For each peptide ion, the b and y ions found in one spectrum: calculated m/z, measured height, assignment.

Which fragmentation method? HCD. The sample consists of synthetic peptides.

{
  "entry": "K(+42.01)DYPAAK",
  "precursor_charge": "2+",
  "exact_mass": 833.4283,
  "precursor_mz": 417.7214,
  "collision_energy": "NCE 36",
  "masses": [147.113, 218.150, 286.140, 289.187, 309.150, 386.240, 449.203, 546.256, 549.303, 617.293, 664.330],
  "heights": [33, 55, 48, 23, 1, 100, 30, 3, 19, 1, 13],
  "annotation": ["y1", "y2", "b2", "y3", "b5++", "y4", "b3", "b4", "y5", "b5", "y6"]
}

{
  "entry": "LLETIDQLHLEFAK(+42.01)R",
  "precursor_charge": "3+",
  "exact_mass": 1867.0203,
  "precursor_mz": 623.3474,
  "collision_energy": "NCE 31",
  "masses": [175.119, 227.175, 345.224, 356.218, 416.262, 457.266, 471.761, 528.303, 563.330, 592.333, 649.846, 692.373, 706.388, 756.912, 805.457, 813.435, 821.433, 877.975, 942.516, 1055.600, 1183.658, 1298.685, 1411.769],
  "heights": [8, 35, 3, 4, 8, 1, 17, 7, 16, 12, 40, 30, 31, 64, 38, 18, 100, 25, 52, 16, 6, 10, 1],
  "annotation": ["y1", "b2", "y2", "b3", "y3", "b4", "y7++", "y8++", "y4", "y9++", "y10++", "y5", "y11++", "y12++", "y6", "b7", "y13++", "y14++", "y7", "y8", "y9", "y10", "y11"]
}

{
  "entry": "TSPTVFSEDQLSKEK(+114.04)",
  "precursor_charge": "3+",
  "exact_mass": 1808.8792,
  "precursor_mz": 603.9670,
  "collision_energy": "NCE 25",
  "masses": [189.087, 261.156, 359.708, 390.198, 481.251, 518.293, 589.288, 605.325, 633.324, 662.823, 712.357, 718.409, 762.881, 811.407, 846.468, 854.923, 961.495, 1092.484, 1177.570, 1324.638, 1423.706],
  "heights": [27, 8, 3, 5, 4, 9, 4, 44, 3, 7, 6, 23, 8, 100, 4, 5, 4, 5, 3, 4, 3],
  "annotation": ["b2", "y1", "y5++", "y2", "y7++", "y3", "y9++", "y4", "b6", "y10++", "y11++", "y5", "y12++", "y13++", "y6", "y14++", "y7", "b10", "y9", "y10", "y11"]
}

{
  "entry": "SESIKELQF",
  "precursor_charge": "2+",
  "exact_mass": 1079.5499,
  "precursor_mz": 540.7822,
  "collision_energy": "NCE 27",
  "masses": [166.086, 217.082, 294.145, 304.114, 394.213, 417.198, 458.243, 545.293, 664.366, 674.336, 777.451, 787.420, 864.483, 915.478],
  "heights": [99, 99, 11, 20, 6, 6, 16, 3, 29, 16, 15, 50, 100, 65],
  "annotation": ["y1", "b2", "y2", "b3", "b7++", "b4", "b8++", "b5", "y5", "b6", "y6", "b7", "y7", "b8"]
}

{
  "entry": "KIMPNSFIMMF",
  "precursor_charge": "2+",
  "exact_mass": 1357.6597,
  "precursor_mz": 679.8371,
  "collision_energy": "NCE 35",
  "masses": [166.086, 242.186, 297.127, 336.181, 373.227, 409.715, 466.257, 531.777, 584.323, 671.354, 818.423, 931.507, 1062.547, 1193.588],
  "heights": [83, 4, 79, 4, 27, 5, 4, 2, 4, 22, 68, 100, 69, 6],
  "annotation": ["y1", "b2", "y2", "b6++", "b3", "b7++", "b8++", "b9++", "b5", "b6", "b7", "b8", "b9", "b10"]
}

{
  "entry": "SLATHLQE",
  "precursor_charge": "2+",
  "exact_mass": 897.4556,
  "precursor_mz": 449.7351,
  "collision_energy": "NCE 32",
  "masses": [148.060, 201.123, 272.160, 276.119, 389.203, 406.219, 510.267, 526.262, 623.351, 627.310, 698.347, 751.410, 811.431],
  "heights": [24, 68, 4, 7, 8, 2, 10, 34, 9, 17, 100, 3, 4],
  "annotation": ["y1", "b2", "b3", "y2", "y3", "y7++", "b5", "y4", "b6", "y5", "y6", "b7", "y7"]
}

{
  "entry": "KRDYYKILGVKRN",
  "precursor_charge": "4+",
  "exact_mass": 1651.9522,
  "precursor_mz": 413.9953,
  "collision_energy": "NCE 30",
  "masses": [133.061, 200.619, 209.132, 258.666, 282.150, 285.203, 287.177, 289.162, 343.719, 363.682, 364.229, 400.230, 400.261, 412.908, 417.257, 418.584, 427.730, 464.309, 484.272, 508.960, 516.325, 540.814, 545.840, 563.294, 569.324, 573.347, 627.372, 686.431, 726.357, 799.515, 854.452],
  "heights": [10, 40, 13, 13, 7, 13, 17, 27, 47, 7, 17, 57, 20, 17, 100, 43, 33, 70, 23, 13, 17, 7, 30, 17, 20, 100, 17, 50, 27, 17, 10],
  "annotation": ["y1", "b3++", "y3++", "y4++", "b4++", "b2", "y5++", "y2", "y6++", "b5++", "y9+++", "b3", "y7++", "b10+++", "y3", "y10+++", "b6++", "y8++", "b7++", "y12+++", "y4", "b8++", "y9++", "b4", "b9++", "y5", "y10++", "y6", "b5", "y7", "b6"]
}